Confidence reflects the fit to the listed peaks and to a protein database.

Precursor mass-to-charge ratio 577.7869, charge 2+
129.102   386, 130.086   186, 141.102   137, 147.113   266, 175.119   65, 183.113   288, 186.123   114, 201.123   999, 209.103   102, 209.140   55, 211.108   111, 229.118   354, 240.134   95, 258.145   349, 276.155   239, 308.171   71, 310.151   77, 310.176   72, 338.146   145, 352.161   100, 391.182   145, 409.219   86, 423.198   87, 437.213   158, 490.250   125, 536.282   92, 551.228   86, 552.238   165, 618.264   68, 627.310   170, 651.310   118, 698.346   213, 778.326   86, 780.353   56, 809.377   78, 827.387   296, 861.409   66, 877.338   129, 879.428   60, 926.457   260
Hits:
  EVVEAHVDQ(deam)K, probability 99%
Elemental formula: C49H79N13O19 | Organism: Homo sapiens | Observed mass: 1153.559 Da | Order taken from the database: E1-V2
Assigned peaks: 147.113 -> y1, 276.155 -> y2, 391.182 -> y3, 490.250 -> y4, 627.310 -> y5, 698.346 -> y6, 827.387 -> y7, 926.457 -> y8, 229.118 -> b2, 879.428 -> b8, 129.102 -> y1-H2O, 130.086 -> y1-NH3, 258.145 -> y2-H2O, 809.377 -> y7-H2O, 211.108 -> b2-H2O, 310.176 -> b3-H2O, 861.409 -> b8-H2O, 201.123 -> a2, 209.103 -> internal AH, 308.171 -> internal AHV, 338.146 -> internal EAH, 352.161 -> internal HVD, 423.198 -> internal AHVD, 437.213 -> internal VEAH

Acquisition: The sample was taken from Homo sapiens. Sample details: clinical group: histologically normal; time: adult; material: heart; extract: basic reversed-phase peptide fractionation; method: basic reversed-phase fractionation, LTQ Orbitrap Elite; fraction: 20. Digestion enzyme: trypsin. Frag. method: HCD.